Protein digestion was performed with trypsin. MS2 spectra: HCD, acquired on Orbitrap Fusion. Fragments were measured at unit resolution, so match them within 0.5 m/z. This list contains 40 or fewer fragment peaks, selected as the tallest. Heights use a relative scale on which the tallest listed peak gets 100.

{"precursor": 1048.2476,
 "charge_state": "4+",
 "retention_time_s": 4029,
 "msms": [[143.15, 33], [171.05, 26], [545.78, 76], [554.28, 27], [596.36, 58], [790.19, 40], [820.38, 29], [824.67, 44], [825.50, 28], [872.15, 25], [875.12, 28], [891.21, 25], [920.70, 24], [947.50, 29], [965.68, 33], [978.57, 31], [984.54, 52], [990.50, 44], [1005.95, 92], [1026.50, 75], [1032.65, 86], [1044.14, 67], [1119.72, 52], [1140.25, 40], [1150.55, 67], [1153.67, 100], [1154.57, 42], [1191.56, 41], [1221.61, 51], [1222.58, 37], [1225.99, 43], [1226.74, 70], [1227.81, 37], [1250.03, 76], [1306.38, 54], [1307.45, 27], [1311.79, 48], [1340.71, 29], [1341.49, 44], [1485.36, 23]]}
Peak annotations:
- 1191.56: y11
- 596.36: y11++
- 1306.38: y12 +D
- 891.21: y16++
- 1485.36: y27++
- 1150.55: y31+++
- 1225.99: y34+++ +GGI
- 1250.03: y35+++ +A
- 1311.79: y37+++ +GE
- 1340.71: y38+++ +S
- 171.05: b2 +VA
- 875.12: b18++
- 1140.25: b23++
- 554.28: b7-H2O
- 143.15: a2
- 1221.61: b13 or y22++
- 1307.45: y12 M+1
Best match: VASGEAGGITQHIGAYHVETENGMITFLDTPGHAAFTSM[Oxidation]R, 90%
Mods: oxidation on M39 | Calculated mass: 4188.9633 Da | Share of listed intensity explained: 38% | Bond coverage: 11 of 39 | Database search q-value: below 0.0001 | Neutral mass: 4188.961 Da | Residues the ladder does not order: V1-A2, G4-E5, G7-I9, T10-I13, G14-V18, E19-G23, I25-L28, T30-R40